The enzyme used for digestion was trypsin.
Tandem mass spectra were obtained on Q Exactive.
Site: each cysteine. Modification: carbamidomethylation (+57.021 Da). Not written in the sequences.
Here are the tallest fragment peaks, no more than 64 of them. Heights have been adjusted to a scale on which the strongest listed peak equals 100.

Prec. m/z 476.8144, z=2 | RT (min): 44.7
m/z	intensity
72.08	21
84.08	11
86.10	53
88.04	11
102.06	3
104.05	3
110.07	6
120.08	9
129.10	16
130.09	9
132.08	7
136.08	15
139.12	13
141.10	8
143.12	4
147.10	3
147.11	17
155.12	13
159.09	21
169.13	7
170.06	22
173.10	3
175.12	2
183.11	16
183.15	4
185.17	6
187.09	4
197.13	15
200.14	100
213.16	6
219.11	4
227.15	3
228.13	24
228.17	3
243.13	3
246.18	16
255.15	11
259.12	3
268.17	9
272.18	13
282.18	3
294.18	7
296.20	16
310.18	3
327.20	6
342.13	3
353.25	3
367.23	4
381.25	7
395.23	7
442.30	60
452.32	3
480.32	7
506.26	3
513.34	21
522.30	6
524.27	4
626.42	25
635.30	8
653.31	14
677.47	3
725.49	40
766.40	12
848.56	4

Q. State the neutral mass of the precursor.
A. Taking the proton mass 1.00728 off the m/z and then multiplying by 2 gives 951.614 Da.

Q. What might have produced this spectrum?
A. NIVLAPVVK
Certainty: 0.99

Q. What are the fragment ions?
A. 72.08 = Imm-V; 84.08 = Imm-K-NH3; 86.10 = Imm-L/I; 129.10 = y1-H2O; 130.09 = y1-NH3; 147.11 = y1; 169.13 = PV-CO internal; 185.17 = IV-CO internal; 197.13 = PV internal; 200.14 = a2; 213.16 = IV internal; 228.13 = b2; 228.17 = y2-H2O; 246.18 = y2; 268.17 = APV internal; 282.18 = LAP internal; 296.20 = PVV internal; 310.18 = b3-NH3; 327.20 = b3; 367.23 = APVV internal; 381.25 = VLAP internal; 442.30 = y4; 513.34 = y5; 626.42 = y6; 725.49 = y7

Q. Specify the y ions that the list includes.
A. y1, y2, y4, y5, y6 and y7.

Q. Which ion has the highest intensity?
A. m/z: 200.14 | Ion: a2 | Description: the first 2 residues (NI), charge 1+, minus CO